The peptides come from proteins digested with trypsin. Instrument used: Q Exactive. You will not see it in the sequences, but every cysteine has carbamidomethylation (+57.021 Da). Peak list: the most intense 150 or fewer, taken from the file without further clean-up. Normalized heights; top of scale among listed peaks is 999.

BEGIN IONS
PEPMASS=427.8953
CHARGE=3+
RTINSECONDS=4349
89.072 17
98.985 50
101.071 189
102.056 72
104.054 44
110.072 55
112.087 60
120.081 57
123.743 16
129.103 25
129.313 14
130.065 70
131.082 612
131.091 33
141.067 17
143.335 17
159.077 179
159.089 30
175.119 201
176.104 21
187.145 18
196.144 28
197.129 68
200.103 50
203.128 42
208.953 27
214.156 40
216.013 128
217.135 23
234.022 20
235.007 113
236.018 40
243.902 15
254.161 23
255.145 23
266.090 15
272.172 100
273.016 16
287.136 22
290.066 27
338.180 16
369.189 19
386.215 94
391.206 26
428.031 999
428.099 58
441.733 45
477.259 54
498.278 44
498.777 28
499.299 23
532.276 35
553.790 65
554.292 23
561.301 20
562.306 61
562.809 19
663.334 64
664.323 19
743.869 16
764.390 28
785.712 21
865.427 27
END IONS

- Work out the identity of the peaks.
  y1: 175.119
y5++: 391.206
y6++: 441.733
y7++: 498.278
y8++: 562.306
b2: 159.077
b3: 287.136
y3-NH3: 477.259
y4-NH3: 663.334
y5-NH3: 764.390
y6-NH3: 865.427
y8-NH3++: 553.790
b2-H2O: 141.067
a2: 131.082
int AQ: 200.103
immonium Q: 101.071
immonium R-NH3: 112.087
immonium W: 159.089
y7++ isotope: 498.777
y8-NH3++ isotope: 554.292
y8++ isotope: 562.809

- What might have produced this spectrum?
  SAQLTTWYRR
ID confidence: very strong, 99%

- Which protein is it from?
  Uncharacterized protein (LtaPh_2211700, A0A640KGL0, Leishmania tarentolae), residues 88 to 97.

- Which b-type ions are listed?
  b2 and b3.

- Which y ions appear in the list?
  y1, y5, y6, y7 and y8.